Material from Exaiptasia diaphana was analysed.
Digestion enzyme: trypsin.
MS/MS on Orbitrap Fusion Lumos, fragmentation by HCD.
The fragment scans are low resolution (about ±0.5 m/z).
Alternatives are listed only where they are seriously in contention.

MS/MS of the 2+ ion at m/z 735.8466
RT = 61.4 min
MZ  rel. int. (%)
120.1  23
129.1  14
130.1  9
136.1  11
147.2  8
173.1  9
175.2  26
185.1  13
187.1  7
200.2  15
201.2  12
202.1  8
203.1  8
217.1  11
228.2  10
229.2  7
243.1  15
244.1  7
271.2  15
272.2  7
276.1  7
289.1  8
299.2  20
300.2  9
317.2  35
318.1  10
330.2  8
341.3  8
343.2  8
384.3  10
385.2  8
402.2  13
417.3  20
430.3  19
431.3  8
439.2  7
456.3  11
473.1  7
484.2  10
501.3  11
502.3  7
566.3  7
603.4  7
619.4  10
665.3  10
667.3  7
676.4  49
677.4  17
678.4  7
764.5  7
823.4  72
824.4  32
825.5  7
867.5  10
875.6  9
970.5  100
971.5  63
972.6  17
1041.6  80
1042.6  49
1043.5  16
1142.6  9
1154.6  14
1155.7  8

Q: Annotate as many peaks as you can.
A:
120.1,imm. F
175.2,y1
185.1,b2-H2O
203.1,b2
289.1,a3
299.2,b3-H2O
317.2,b3
402.2,a4
417.3,y3
430.3,b4
484.2,b5-NH3
501.3,b5
619.4,y5
676.4,y6
677.4,y6 isotope
823.4,y7
824.4,y7 isotope
970.5,y8
971.5,y8 isotope
1041.6,y9
1042.6,y9 isotope
1154.6,y10
1155.7,y10 isotope

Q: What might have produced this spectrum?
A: DSNLAFFGSDLER
Conf.: 0.99
Could also be: n/a